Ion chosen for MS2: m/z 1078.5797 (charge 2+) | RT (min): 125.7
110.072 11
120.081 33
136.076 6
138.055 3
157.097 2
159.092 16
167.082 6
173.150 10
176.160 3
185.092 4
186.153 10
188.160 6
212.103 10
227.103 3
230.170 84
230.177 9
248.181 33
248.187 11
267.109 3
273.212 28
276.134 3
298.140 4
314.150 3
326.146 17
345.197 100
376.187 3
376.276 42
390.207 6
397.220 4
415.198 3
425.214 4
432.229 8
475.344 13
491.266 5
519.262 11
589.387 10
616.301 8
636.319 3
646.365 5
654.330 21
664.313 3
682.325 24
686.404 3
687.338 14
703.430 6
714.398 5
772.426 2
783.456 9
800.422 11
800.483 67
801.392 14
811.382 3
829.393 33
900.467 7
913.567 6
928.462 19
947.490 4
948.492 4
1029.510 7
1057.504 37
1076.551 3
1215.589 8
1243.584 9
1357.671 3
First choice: [TMT6plex]-N[Deamidated]SSYFVEWIPNNVK[TMT6plex] (prob. 0.99)
Molecular formula: C95[13C]8H152N20[15N]2O28; Theoretical neutral mass: 2155.1356 Da; Precursor mass error: +4.3 ppm; Backbone bonds with an ion: 13 of 13; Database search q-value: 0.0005; Neutral mass: 2155.145 Da; Residues whose order the peaks leave open: none
Peaks accounted for: 376.276 -> y1; 475.344 -> y2; 589.387 -> y3; 703.430 -> y4; 800.483 -> y5; 913.567 -> y6; 345.197 -> b1; 432.229 -> b2; 519.262 -> b3; 682.325 -> b4; 829.393 -> b5; 928.462 -> b6; 1057.504 -> b7; 1243.584 -> b8; 686.404 -> y4-NH3; 783.456 -> y5-NH3; 415.198 -> b2-NH3; 664.313 -> b4-H2O; 811.382 -> b5-H2O; 491.266 -> a3; 654.330 -> a4; 900.467 -> a6; 1029.510 -> a7; 1215.589 -> a8; 212.103 -> PN internal; 326.146 -> PNN internal; 376.187 -> FVE internal; 425.214 -> PNNV internal; 120.081 -> immonium F; 136.076 -> immonium Y; 159.092 -> immonium W; 230.170 -> whole tag

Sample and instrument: The sample derives from Homo sapiens. Recorded for this sample: run type: fraction series; material: cells; fraction: 6. Enzyme: trypsin. Fragment spectra were generated by HCD and measured on Q Exactive HF.